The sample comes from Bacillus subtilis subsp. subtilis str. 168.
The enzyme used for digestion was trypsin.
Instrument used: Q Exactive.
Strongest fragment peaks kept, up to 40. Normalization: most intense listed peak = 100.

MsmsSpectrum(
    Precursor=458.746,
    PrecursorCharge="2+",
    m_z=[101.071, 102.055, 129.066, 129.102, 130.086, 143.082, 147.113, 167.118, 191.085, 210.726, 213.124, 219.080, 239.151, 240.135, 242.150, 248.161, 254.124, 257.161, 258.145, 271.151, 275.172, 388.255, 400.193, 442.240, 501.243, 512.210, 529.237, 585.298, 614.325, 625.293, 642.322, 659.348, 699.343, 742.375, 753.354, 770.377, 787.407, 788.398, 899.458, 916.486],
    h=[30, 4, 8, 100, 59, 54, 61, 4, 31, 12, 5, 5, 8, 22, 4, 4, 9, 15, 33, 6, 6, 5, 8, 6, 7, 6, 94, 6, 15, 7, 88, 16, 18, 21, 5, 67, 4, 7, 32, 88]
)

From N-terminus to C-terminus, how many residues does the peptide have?
7 residues.

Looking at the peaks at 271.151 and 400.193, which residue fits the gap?
The step is 129.042; glutamate (E) has residue mass 129.043 and matches it.

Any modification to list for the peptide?
No modifications to list.

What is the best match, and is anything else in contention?
NREELQK
Certainty: confident
Could also be: none close

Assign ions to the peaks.
147.113 is y1+ | 275.172 is y2+ | 388.255 is y3+ | 271.151 is b2+ | 400.193 is b3+ | 529.237 is b4+ | 642.322 is b5+ | 770.377 is b6+ | 129.102 is y1-H2O+ | 130.086 is y1-NH3+ | 257.161 is y2-H2O+ | 258.145 is y2-NH3+ | 254.124 is b2-NH3+ | 512.210 is b4-NH3+ | 625.293 is b5-NH3+ | 753.354 is b6-NH3+ | 501.243 is a4+ | 614.325 is a5+ | 916.486 is precursor+ | 242.150 is int(LQ) | 101.071 is immonium Q | 102.055 is immonium E

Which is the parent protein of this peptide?
D-alanine--D-alanine ligase (ddl, P96612), residues 191 to 197 (shared; other genes: 1).

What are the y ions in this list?
y1, y2 and y3.

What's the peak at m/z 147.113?
Ion: y1+. m/z: 147.113. Corresponds to the last residue (K), charge 1+.